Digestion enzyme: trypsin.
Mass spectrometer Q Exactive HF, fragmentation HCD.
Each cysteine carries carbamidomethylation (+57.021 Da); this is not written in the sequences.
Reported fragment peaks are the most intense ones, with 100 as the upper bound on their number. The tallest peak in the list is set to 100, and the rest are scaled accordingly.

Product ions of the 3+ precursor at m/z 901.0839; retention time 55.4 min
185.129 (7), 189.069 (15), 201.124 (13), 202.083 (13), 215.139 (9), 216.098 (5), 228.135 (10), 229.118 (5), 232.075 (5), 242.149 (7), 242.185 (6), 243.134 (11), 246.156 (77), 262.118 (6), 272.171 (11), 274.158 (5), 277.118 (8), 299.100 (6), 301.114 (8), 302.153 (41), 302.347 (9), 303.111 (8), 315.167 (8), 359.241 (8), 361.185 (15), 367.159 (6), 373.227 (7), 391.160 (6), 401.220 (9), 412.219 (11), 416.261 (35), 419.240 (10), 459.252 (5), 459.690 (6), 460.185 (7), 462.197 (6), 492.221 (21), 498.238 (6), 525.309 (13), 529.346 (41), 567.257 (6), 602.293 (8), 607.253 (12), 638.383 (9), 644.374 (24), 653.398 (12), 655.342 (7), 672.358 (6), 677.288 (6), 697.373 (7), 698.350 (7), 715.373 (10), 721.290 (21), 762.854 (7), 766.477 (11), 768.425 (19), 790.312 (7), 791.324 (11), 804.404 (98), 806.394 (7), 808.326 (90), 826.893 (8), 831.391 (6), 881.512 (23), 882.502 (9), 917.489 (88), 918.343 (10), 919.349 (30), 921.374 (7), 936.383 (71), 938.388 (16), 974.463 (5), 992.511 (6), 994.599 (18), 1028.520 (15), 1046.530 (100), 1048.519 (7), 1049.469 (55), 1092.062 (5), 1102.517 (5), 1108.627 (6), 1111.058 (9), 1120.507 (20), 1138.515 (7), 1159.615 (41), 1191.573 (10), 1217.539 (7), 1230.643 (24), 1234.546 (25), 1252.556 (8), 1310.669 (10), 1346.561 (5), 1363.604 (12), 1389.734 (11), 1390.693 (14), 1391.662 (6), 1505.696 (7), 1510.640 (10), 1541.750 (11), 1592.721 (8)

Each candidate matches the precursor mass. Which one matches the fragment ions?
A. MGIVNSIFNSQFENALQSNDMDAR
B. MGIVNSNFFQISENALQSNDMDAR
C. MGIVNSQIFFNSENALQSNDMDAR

The answer is A.

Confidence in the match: 0.99
Assigned peaks:
  246.156 y2
  361.185 y3
  492.221 y4
  607.253 y5
  721.290 y6
  808.326 y7
  936.383 y8
  1049.469 y9
  1120.507 y10
  1234.546 y11
  1363.604 y12
  1510.640 y13
  189.069 b2
  302.153 b3
  401.220 b4
  602.293 b6
  715.373 b7
  1191.573 b11
  790.312 y7-H2O
  919.349 y8-NH3
  459.690 y8-H2O^2+
  460.185 y8-NH3^2+
  1217.539 y11-NH3
  1346.561 y12-NH3
  498.238 b5-NH3
  697.373 b7-H2O
  698.350 b7-NH3
  274.158 a3
  373.227 a4
  315.167 NSI internal
  391.160 FEN internal
  462.197 FENA internal
Probable second peptide in the scan: DLKPSNLLLNSDCALEICDLGLAR (3+, m/z 900.80): b2 229.118, y3 359.241, y4 416.261, y5 529.346, y6 644.374, b6 655.342, b7 768.425, y7 804.404, b8 881.512, y8 917.489, y9 1046.530, y10 1159.615, y11 1230.643